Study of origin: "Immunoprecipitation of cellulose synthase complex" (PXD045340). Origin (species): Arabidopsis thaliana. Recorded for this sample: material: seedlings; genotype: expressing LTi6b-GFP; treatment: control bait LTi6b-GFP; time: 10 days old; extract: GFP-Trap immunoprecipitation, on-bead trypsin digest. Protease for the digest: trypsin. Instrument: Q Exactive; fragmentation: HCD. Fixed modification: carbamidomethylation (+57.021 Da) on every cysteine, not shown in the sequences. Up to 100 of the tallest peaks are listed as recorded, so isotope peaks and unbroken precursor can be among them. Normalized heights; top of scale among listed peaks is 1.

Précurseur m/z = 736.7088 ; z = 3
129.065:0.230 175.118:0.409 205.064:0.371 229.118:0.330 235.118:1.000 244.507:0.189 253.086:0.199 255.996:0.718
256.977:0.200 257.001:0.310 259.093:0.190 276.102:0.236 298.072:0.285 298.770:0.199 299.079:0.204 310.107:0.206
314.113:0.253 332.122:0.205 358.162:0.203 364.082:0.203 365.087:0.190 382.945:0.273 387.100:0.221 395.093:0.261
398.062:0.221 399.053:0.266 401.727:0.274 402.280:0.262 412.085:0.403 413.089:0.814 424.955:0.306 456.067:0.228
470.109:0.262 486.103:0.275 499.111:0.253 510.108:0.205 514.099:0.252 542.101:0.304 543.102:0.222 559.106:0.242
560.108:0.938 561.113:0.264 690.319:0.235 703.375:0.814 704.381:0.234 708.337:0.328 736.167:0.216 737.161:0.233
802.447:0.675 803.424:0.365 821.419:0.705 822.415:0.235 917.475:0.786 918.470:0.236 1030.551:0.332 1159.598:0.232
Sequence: HPSADSLLVEEIDVGEDKVR
Estimated probability: 0.99
Modified residues: none
Chemical formula: C94H154N26O35
Theoretical neutral mass: 2207.1070 Da
Mass error: -1.1 ppm
Share of listed intensity explained: 37%
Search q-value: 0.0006
Precursor neutral mass: 2207.105 Da
Interpreted peaks:
mz,ion
175.12,y1
402.28,y3
703.38,y6
802.45,y7
401.73,y7++
917.48,y8
1030.55,y9
1159.60,y10
235.12,b2
708.34,b7
821.42,b8
690.32,b7-H2O
358.16,VEE internal
704.38,y6 13C
822.42,b8 13C
918.47,y8 13C